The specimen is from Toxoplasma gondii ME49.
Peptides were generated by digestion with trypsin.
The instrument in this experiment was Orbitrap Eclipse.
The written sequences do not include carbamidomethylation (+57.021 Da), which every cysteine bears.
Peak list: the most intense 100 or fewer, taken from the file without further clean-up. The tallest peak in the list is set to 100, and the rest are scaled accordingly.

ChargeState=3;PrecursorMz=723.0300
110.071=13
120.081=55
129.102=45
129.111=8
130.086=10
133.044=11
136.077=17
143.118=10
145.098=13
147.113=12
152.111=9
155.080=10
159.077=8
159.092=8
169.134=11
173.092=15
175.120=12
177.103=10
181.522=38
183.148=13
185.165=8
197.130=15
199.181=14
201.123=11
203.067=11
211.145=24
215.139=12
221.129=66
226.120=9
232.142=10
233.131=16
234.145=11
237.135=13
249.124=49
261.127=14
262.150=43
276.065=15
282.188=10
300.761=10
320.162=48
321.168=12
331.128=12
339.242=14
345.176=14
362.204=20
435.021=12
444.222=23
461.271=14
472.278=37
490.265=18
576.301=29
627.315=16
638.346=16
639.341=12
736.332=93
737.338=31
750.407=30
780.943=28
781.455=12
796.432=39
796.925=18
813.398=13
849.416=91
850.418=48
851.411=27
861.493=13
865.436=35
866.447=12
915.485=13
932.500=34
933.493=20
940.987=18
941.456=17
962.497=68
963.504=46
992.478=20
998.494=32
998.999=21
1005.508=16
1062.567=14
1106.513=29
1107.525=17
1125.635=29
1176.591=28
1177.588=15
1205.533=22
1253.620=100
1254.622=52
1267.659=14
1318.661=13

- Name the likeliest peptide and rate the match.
  TFALASANSQDVLLCDVQSK, probability 0.99

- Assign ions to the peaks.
  120.081 = imm. F; 129.102 = y1-H2O; 130.086 = y1-NH3; 133.044 = imm. C(cam); 147.113 = y1; 173.092 = y3-NH3++; 221.129 = a2; 234.145 = y2; 249.124 = b2; 320.162 = b3; 321.168 = b3 M+1; 331.128 = SQD internal; 345.176 = y3-NH3; 362.204 = y3; 461.271 = y4; 576.301 = y5; 736.332 = y6; 737.338 = y6 M+1; 849.416 = y7; 850.418 = y7 M+1; 962.497 = y8; 963.504 = y8 M+1; 1106.513 = b11; 1107.525 = b11 M+1; 1176.591 = y10; 1177.588 = y10 M+1; 1318.661 = b13

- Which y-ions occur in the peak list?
  y1, y2, y3, y4, y5, y6, y7, y8 and y10.

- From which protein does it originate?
  WD-40 repeat protein (TGME49_234610, S8EWL0), residues 497 to 516.

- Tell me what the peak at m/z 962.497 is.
  At m/z 962.497 the ion is y8, which denotes the last 8 residues (LLCDVQSK), charge 1+.

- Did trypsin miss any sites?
  No missed sites.